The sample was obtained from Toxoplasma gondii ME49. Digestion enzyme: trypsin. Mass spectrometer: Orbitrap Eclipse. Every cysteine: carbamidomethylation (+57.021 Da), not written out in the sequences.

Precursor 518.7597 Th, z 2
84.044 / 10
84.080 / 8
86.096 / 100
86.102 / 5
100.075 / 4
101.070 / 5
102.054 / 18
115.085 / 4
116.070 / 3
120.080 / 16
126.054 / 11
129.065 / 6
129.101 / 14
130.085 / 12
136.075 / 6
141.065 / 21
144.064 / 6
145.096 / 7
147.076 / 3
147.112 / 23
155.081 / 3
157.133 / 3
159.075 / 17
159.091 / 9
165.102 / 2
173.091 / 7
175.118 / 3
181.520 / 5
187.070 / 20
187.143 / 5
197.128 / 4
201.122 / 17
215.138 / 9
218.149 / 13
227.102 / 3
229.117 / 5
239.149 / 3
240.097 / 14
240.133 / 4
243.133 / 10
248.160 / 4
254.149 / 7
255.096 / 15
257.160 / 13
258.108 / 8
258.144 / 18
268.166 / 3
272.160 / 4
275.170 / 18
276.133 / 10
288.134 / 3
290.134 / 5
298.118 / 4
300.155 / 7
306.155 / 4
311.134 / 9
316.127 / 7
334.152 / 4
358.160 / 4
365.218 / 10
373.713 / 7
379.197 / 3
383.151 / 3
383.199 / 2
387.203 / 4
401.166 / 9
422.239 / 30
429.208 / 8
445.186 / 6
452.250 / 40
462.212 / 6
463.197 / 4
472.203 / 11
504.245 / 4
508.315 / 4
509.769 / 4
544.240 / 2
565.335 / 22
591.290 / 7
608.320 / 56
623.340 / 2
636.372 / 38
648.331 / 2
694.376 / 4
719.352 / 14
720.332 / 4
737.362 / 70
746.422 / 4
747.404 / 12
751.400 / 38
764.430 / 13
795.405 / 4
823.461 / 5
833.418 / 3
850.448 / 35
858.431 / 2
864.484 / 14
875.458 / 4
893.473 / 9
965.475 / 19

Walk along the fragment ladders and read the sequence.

Precursor (2+) at m/z 518.7597: neutral mass 1035.505 Da.

The y-ion series, read from the C-terminus, with a start of 19.018 (water plus a proton):
y1 147.112: +128.094 = K
y2 275.170: +128.058 = Q
y3 422.239: +147.069 = F
y4 608.320: +186.081 = W
y5 737.362: +129.042 = E
y6 850.448: +113.086 = L/I
y7 965.475: +115.027 = D
Gap between the last y ion and the whole peptide (MH+): 71.04 = A

b series, N-terminal residue first, counted from a proton (1.007):
b ion 187.070: +186.063 = a gap that may be W, or A + D, or E + G (this step gives no order)
b ion 300.155: +113.085 = L/I

The peptide matched here is ADIEWFQK; its mass is calculated as 1035.503 Da. The ladders do not distinguish L from I.

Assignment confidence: 99%
Peak annotations:
ion	m/z
imm E-H2O	84.04
imm K-NH3	84.08
imm L/I	86.10
imm Q	101.07
imm E	102.05
imm F	120.08
y_1-H2O	129.10
y_1-NH3	130.09
y_1	147.11
a_2	159.08
imm W	159.09
b_2	187.07
IE-CO internal	215.14
IE internal	243.13
y_2-H2O	257.16
y_2-NH3	258.14
a_3	272.16
y_2	275.17
FQ internal	276.13
EW-CO internal	288.13
EW-H2O internal	298.12
b_3	300.16
EW internal	316.13
DIE internal	358.16
y_3	422.24
EWF-H2O internal	445.19
WFQ internal	462.21
EWF internal	463.20
DIEW internal	544.24
y_4-NH3	591.29
y_4	608.32
y_5-H2O	719.35
y_5-NH3	720.33
y_5	737.36
y_6-NH3	833.42
y_6	850.45
y_7	965.48
Likely co-fragmented peptide: VEGDALFSAK (2+, m/z 518.77): y_2 218.15, b_2 229.12, b_4 401.17, y_4 452.25, b_5 472.20, y_5 565.34, y_6 636.37, y_7 751.40